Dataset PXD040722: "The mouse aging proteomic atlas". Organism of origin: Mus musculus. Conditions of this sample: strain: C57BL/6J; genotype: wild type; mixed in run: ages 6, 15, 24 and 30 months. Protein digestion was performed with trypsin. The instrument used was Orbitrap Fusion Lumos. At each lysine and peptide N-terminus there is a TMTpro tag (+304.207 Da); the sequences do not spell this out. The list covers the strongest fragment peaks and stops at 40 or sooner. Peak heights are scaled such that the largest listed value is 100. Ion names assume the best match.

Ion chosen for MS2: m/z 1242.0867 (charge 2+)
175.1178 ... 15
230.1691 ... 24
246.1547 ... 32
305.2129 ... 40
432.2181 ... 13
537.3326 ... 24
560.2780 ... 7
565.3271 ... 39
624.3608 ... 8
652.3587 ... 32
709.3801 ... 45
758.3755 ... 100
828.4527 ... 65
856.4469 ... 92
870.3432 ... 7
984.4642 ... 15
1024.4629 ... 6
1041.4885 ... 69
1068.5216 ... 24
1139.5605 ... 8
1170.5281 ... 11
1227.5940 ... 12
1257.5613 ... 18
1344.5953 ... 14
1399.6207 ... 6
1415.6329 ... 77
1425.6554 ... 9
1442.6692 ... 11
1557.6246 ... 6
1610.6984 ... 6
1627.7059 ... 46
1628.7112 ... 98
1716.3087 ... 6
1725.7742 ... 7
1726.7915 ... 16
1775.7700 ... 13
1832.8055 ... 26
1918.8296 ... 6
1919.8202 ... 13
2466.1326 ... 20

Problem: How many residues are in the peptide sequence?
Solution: Residues: 21.

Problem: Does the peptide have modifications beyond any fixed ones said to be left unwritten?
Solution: None to report.

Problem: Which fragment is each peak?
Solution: 175.1178 (y1), 246.1547 (y2), 305.2129 (tag ion), 432.2181 (y4), 537.3326 (a2), 560.2780 (y5), 565.3271 (b2), 624.3608 (a3), 652.3587 (b3), 709.3801 (b4), 758.3755 (y7), 828.4527 (a5), 856.4469 (b5), 984.4642 (y9), 1024.4629 (y10-NH3), 1041.4885 (y10), 1068.5216 (b7), 1139.5605 (b8), 1170.5281 (y11), 1257.5613 (y12), 1344.5953 (y13), 1415.6329 (y14), 1442.6692 (b11), 1627.7059 (y16), 1725.7742 (b14), 1918.8296 (y19), 1919.8202 (y19 isotope)

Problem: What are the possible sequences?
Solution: PYSGFPDASSEGPEPTQGEAR (prob. 0.99)

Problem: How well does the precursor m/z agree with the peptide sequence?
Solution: We calculate m/z 1242.0859, so the error is +0.6 ppm.

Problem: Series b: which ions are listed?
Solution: b2, b3, b4, b5, b7, b8, b11 and b14.

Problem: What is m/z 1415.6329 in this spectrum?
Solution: That peak, m/z 1415.6329, is y14: the last 14 residues (ASSEGPEPTQGEAR), charge 1+.

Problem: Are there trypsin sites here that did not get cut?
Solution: None.